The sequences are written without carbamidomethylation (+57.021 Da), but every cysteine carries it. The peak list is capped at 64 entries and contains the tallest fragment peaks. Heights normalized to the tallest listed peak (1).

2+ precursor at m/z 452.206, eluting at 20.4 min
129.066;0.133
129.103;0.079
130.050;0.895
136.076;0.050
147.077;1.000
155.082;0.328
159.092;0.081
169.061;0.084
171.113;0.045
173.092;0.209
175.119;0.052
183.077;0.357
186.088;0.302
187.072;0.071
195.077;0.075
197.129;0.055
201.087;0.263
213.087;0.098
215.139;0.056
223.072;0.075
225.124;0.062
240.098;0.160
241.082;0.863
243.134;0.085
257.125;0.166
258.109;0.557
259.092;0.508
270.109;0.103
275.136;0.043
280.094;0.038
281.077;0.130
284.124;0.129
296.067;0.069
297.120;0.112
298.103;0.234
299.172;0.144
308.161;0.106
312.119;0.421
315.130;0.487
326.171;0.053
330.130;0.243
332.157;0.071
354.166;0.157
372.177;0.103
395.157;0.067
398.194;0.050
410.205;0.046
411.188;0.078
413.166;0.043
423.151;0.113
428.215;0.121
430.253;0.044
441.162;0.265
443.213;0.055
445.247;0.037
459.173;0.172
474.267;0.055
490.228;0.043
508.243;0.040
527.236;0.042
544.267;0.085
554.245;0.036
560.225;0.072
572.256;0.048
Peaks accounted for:
- y_1, 147.077
- y_2, 275.136
- y_3, 332.157
- b_2, 201.087
- b_3, 330.130
- b_4, 459.173
- b_5, 572.256
- y_1-H2O, 129.066
- y_1-NH3, 130.050
- y_2-H2O, 257.125
- y_2-NH3, 258.109
- y_3-NH3, 315.130
- y_4-NH3, 428.215
- b_2-H2O, 183.077
- b_3-H2O, 312.119
- b_4-H2O, 441.162
- b_5-H2O, 554.245
- a_2, 173.092
- LG internal, 171.113
- GQ internal, 186.088
- EL-CO internal, 215.139
- EL-H2O internal, 225.124
- EE-H2O internal, 241.082
- EL internal, 243.134
- EE internal, 259.092
- LGQ internal, 299.172
- EEL-H2O internal, 354.166
- EEL internal, 372.177
- AEEL internal, 443.213
Peptide: EAEELGQQ
Confidence: 99%
Could also be: nothing close
Modified residues: none
Chemical formula: C36H58N10O17
Bonds covered: 6 of 7
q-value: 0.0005
From protein: Gap junction alpha-8 protein (GJA8, P48165)
Species: Homo sapiens
Observed mass: 902.397 Da

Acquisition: Sample from Homo sapiens. Enzyme: trypsin. Fragmentation was carried out by HCD, with Q Exactive as the instrument.